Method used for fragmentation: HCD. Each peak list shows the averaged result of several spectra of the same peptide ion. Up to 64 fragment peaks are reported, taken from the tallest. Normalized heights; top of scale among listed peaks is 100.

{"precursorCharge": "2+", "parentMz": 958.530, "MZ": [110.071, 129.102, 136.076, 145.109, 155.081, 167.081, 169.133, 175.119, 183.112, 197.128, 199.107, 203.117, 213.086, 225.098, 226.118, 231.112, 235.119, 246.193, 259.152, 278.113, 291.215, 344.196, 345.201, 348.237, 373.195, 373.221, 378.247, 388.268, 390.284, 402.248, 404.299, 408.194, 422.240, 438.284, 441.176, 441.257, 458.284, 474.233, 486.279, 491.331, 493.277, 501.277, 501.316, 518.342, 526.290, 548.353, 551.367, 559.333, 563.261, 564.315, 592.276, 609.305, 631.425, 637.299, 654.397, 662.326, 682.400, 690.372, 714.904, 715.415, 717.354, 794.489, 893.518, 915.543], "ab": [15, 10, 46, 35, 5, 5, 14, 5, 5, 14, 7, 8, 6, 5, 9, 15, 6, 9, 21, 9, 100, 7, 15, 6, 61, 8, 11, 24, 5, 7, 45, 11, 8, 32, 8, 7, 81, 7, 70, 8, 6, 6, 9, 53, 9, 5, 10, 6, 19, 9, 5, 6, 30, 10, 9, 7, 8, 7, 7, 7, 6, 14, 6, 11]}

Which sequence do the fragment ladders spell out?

Since the precursor at m/z 958.530 has charge 2+, its neutral mass is 1915.045 Da.

y series from the C-terminal end, starting value H2O + H+ (19.018):
y1 291.215: +272.197 = K(+144.10)
y2 404.299: +113.084 = L/I
y3 518.342: +114.043 = N
y4 631.425: +113.083 = L/I
y5 794.489: +163.064 = Y
MH+ - last y ion: 1121.56 = unidentified residues

b ladder as read from the N-terminus, with a proton (1.007) as the base:
b1 259.152: +258.145 = N with the terminal +144.10
b2 373.195: +114.043 = N
b3 486.279: +113.084 = L/I
b5 682.400: +196.121 = a gap that could be P + V

Across the two ladders, b 682.400 to the complement of y 794.489: 440.17 = unidentified residues

These singly charged ions give only part of the sequence: (itraq4)-NNL[gap 196.121][gap 440.17]YLNLK(itraq4). L is written for L/I.

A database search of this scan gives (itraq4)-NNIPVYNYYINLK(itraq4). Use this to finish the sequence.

Gap 196.121 -> PV (196.121)
Gap 440.17 -> YNY (440.170)
Calculated mass 1915.045 Da; observed 1915.045 Da.

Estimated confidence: 99%
Fragment matches: imm. Y = 136.076, tag ion = 145.109, PV-CO internal = 169.133, PV internal = 197.128, b_1 = 259.152, YN internal = 278.113, y_1 = 291.215, a_2 = 345.201, b_2 = 373.195, y_2 = 404.299, YNY internal = 441.176, a_3 = 458.284, PVYN internal = 474.233, b_3 = 486.279, y_3-NH3 = 501.316, y_3 = 518.342, y_4 = 631.425, PVYNY internal = 637.299, a_5 = 654.397, b_5 = 682.400, y_5 = 794.489